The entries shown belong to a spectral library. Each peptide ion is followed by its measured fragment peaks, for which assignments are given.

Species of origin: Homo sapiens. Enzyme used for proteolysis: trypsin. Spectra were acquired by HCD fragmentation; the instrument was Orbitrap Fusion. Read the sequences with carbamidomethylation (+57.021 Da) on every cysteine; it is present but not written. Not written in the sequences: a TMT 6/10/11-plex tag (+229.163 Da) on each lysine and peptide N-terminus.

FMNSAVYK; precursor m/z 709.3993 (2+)
120.08  2.9 immonium F
136.08  5.5 immonium Y
169.13  2.7
173.15  6.6
175.12  3.8
175.16  5.8
186.15  3.8
188.16  9.2
197.13  2.4
202.08  2.3 internal-NS
226.27  8.5
230.17  100.0 cleaved tag
248.18  7.4
258.14  1.5 internal-SAV
273.12  2.4 internal-NSA
328.11  1.6
330.27  1.7
333.12  1.8 internal-MNS
343.25  2.4
349.24  14.4 a1
372.18  2.0 internal-NSAV
376.28  29.1 y1
377.24  25.4 b1
382.21  1.9
383.21  2.5
404.16  1.6 internal-MNSA
433.30  2.5
447.31  1.9
480.28  4.5 a2
508.28  10.4 b2
525.30  1.6
539.34  26.9 y2
594.32  4.1 a3
622.32  12.2 b3
638.41  11.6 y3
681.36  7.6
700.39  1.9 precursor-H2O^2
700.89  4.3 precursor-NH3^2
701.39  4.4 precursor-NH3^2 M+1
706.38  1.6
752.39  6.9 a5
756.43  1.5
762.38  2.4 b5-H2O
780.39  26.6 b5
796.48  8.1 y5
798.44  1.5
851.45  5.1
879.46  19.3 b6
910.52  7.4 y6
911.51  3.6
921.48  1.7
1014.51  1.6
1015.54  2.4
1041.56  8.8 y7
1042.53  10.4
1060.53  3.0
1061.55  1.5
1188.62  5.6
1190.61  1.8
1242.66  2.6
1243.64  3.8
1245.65  3.8
1259.67  7.0
1260.66  22.0
Conf.: high

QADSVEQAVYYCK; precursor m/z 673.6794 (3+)
120.08  11.3
136.08  78.8 immonium Y
147.08  7.7
159.09  5.4
173.15  6.2
175.12  13.9
175.16  6.1
176.16  6.4
181.10  4.8
188.16  5.8
200.10  7.0 internal-QA
226.27  9.6
229.12  4.7 internal-VE
230.17  100.0 cleaved tag
235.14  5.7
240.10  26.5 internal-EQ-H2O
248.18  33.6
258.11  15.2 internal-EQ
299.14  11.3
315.26  12.4
316.16  5.9
342.70  8.5
343.25  13.3
350.19  4.7 y3^2
356.69  10.9
358.23  9.7 b1
365.70  10.7
376.27  67.0 y1
401.76  5.1
402.26  7.3
429.27  5.5 b2
430.22  17.0
445.31  6.3
472.30  24.8
473.30  48.6
477.32  7.9
529.77  10.0
536.30  71.7 y2
544.29  27.4 b3
545.30  9.9
558.39  12.5
585.39  9.0
586.38  51.9
613.31  21.7 b4-H2O
629.44  9.8
631.32  63.7 b4
643.40  5.8
645.42  27.9
655.40  8.9
657.39  7.2
699.37  58.9 y3
702.39  15.3 a5
712.38  10.2 b5-H2O
730.39  83.9 b5
831.44  9.3 a6
859.43  63.1 b6
862.43  61.1 y4
961.51  14.8 y5
962.50  6.0
987.49  27.6 b7
1032.53  5.7
1058.53  26.8 b8
1157.59  6.7 b9
1188.64  5.3
Conf.: high

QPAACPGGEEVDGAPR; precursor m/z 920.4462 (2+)
139.08  4.5
169.10  4.9 internal-PA
175.12  6.4 y1
175.16  6.9
186.15  5.0
188.16  4.3
226.25  6.4
226.28  36.0
230.17  46.1 cleaved tag
247.20  10.3
255.14  18.0 y2-NH3
272.17  6.7 y2
330.23  51.0 a1
341.15  5.0 internal-PGGE
343.21  4.3 y3
358.23  73.4 b1
400.16  8.1 internal-PAAC
400.23  100.0 y4
470.19  5.6 internal-PGGEE
526.32  11.3 b3
597.36  12.9 b4
614.32  5.2 y6
684.28  5.3
743.38  4.8 y7
757.39  23.0 b5
911.93  5.0 precursor-NH3^2
986.45  7.0 y10
1083.50  30.4 y11
1243.54  9.5 y12
1314.57  7.8 y13
1437.94  4.3
1482.66  55.0 y15
1682.76  18.4
Conf.: high

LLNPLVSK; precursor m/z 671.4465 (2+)
120.08  1.9
173.15  5.4
175.16  4.9
183.15  4.4 internal-PL-CO
186.15  3.5
188.16  4.9
211.14  6.1 internal-PL
212.10  2.2 internal-NP
226.26  9.0
228.13  3.1 internal-LN
229.17  2.9
230.17  100.0 cleaved tag
248.18  3.4
314.26  2.0
315.26  32.0 a1
315.30  1.8
325.18  5.8 internal-LNP
342.27  3.0
343.20  2.7
343.25  55.6 b1
376.27  19.6 y1
424.26  1.8 internal-NPLV
428.35  6.5 a2
455.34  2.9
456.34  32.4 b2
463.31  33.3 y2
471.31  4.7
473.33  22.2
525.36  2.6
542.38  12.2 a3
543.36  3.9
562.38  21.3 y3
569.37  2.7
570.38  47.9 b3
586.41  4.0
614.40  1.9
615.39  2.3
641.42  7.7
662.44  3.6 precursor-H2O^2
662.93  3.8 precursor-NH3^2
667.43  6.3 b4
675.46  5.5 y4
752.52  5.6 a5
753.52  1.8
754.50  7.3 y5-H2O
755.50  7.4
771.51  2.7
772.51  56.0 y5
780.52  14.2 b5
851.60  3.3
867.58  2.1
868.58  6.8
869.54  3.5
879.59  9.6 b6
886.55  18.4 y6
897.52  2.5
966.63  3.0
984.63  2.0
999.64  12.8 y7
1010.61  2.7
1112.72  5.4
1167.75  1.9
1183.76  8.3
1184.76  19.0
Conf.: high